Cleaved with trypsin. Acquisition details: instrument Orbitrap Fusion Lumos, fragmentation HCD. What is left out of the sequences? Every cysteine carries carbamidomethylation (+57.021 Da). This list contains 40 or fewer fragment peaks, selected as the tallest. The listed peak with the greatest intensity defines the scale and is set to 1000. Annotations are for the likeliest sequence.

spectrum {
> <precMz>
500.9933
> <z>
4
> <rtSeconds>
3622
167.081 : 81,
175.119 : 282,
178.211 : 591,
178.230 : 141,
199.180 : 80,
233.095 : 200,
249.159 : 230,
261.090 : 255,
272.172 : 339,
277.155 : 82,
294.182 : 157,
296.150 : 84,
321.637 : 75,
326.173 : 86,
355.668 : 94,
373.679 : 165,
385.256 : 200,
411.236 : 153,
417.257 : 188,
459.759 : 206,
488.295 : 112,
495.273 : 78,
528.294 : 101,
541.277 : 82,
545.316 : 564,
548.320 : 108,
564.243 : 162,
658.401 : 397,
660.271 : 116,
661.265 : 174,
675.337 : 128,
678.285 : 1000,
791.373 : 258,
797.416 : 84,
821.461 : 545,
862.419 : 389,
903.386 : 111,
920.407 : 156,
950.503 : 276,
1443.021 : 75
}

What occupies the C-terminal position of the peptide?
R, that is, arginine.

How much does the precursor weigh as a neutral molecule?
With 1.00728 as the proton mass, (m/z − 1.00728) × 4 = 1999.944 Da.

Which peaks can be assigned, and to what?
175.119	y1 +R
417.257	y2 +K(gg)
545.316	y3 +Q
658.401	y4 +L
821.461	y5 +Y
411.236	y5^2
950.503	y6 +E
541.277	y7^2 +M
564.243	b4
678.285	b5 +N
791.373	b6 +L
920.407	b7 +E
528.294	y3-NH3
660.271	b5-H2O
661.265	b5-NH3
903.386	b7-NH3
233.095	internal EM-CO
249.159	internal YL-CO
261.090	internal EM
277.155	internal YL

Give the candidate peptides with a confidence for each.
  ERYDNLEMEYLQK(gg)R, probability 99%

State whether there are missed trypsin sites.
Uncut after R2; total 1.

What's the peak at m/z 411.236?
The peak at m/z 411.236 is y5^2: the last 5 residues (YLQKR), charge 2+.

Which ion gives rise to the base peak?
The peak at m/z 678.285 is b5: the first 5 residues (ERYDN), charge 1+.